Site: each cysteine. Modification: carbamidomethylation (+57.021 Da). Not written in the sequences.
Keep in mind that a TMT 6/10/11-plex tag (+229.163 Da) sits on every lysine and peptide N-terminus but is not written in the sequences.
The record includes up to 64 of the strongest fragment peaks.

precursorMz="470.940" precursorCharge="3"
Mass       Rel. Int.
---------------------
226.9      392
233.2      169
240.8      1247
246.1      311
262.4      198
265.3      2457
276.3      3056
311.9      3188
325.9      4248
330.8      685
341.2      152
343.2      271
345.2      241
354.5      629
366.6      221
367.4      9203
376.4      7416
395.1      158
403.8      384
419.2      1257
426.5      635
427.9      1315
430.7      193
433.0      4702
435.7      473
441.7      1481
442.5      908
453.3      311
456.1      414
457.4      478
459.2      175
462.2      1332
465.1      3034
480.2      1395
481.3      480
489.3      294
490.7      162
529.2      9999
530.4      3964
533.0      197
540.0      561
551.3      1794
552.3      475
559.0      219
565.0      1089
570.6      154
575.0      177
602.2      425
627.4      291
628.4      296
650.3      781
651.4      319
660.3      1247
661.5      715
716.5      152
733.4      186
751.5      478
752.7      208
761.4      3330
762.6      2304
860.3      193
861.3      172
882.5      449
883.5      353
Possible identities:
* LHAVTMPSVAR (prob. 99%)
PTMs: only the fixed ones
Monoisotopic mass: 1409.8016 Da
Backbone bonds with an ion: 8 of 10
Order taken from the database: P7-S8, A10-R11
Fragment ions: 240.8 = b2 2+, 246.1 = y2, 265.3 = y5 2+, 276.3 = b3 2+, 325.9 = b4 2+, 330.8 = y6 2+, 343.2 = b1, 345.2 = y3, 367.4 = b5-H2O 2+, 376.4 = b5 2+, 441.7 = b6 2+, 462.2 = b2-H2O, 465.1 = prec-H2O 3+, 480.2 = b2, 481.3 = b2 isotope, 529.2 = y5, 530.4 = y5 isotope, 551.3 = b3, 552.3 = b3 isotope, 650.3 = b4, 651.4 = b4 isotope, 660.3 = y6, 751.5 = b5, 761.4 = y7, 882.5 = b6

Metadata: The study covers Homo sapiens and Mus musculus. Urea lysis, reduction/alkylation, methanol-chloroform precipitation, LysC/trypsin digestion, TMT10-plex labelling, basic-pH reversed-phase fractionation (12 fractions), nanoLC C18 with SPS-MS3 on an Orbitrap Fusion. The sample: material: hippocampus; tmt channels: Ubqln2 knockout and wild type littermates mixed; method: TMT10-plex SPS-MS3, Orbitrap Fusion; fraction: 4. enzyme=trypsin. The spectra were recorded with CID fragmentation. Low-resolution MS/MS; allow 0.5 m/z on fragment masses.